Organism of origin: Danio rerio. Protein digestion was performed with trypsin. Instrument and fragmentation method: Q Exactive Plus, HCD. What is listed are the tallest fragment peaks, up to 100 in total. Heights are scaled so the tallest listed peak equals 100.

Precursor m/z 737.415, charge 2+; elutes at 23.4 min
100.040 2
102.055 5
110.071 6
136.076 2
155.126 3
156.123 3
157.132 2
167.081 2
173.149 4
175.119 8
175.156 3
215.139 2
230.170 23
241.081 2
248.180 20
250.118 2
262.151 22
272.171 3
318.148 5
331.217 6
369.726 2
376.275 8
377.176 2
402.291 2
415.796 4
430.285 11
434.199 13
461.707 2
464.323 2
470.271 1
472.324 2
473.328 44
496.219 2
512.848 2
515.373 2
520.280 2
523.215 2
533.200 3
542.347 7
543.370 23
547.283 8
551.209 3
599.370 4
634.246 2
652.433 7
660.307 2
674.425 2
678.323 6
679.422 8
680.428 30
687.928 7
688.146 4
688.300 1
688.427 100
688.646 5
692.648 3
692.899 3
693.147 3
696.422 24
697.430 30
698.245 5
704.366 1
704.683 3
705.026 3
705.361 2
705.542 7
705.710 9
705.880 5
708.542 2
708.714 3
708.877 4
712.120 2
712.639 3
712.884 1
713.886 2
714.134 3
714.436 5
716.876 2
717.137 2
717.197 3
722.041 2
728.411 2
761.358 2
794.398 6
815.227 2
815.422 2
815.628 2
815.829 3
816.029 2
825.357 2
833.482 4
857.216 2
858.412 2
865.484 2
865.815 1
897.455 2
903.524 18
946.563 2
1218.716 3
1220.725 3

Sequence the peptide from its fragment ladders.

The precursor's neutral mass is 1472.815 Da, given m/z 737.415 and charge 2+.

y series (read from the C-terminus; start 19.018, water plus a proton):
y1 376.275: +357.257 = K(+229.16)
y2 473.328: +97.053 = P
y? 794.398: +321.070 = an unassigned stretch
Whole peptide (MH+) minus the last y ion: 679.42 = an unassigned stretch

b-ion ladder, read starting at the N-terminus, from a single proton (1.007):
b1 331.217: +330.210 = T with the terminal +229.16
b2 430.285: +99.068 = V
b3 543.370: +113.085 = L/I
b4 680.428: +137.058 = H

That gives (tmt)-TVLH{321.070}PK(tmt); these steps do not settle the rest. L = Leu or Ile.

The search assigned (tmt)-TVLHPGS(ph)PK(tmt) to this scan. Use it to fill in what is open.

321.070 Da is PGS(ph), whose residues add up to 321.073.
Peptide mass: 1472.816 Da (calculated).

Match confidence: firm, 99%
Ions assigned: 376.28 = y1, 473.33 = y2, 794.40 = y5, 331.22 = b1, 430.29 = b2, 543.37 = b3, 680.43 = b4, 542.35 = y3-H3PO4, 599.37 = y4-H3PO4, 696.42 = y5-H3PO4, 833.48 = y6-H3PO4, 946.56 = y7-H3PO4, 903.52 = b7-H3PO4, 402.29 = a2, 515.37 = a3, 652.43 = a4, 688.43 = prec-H3PO4^2, 728.41 = prec-H2O^2, 110.07 = Imm-H, 230.17 = cleaved tag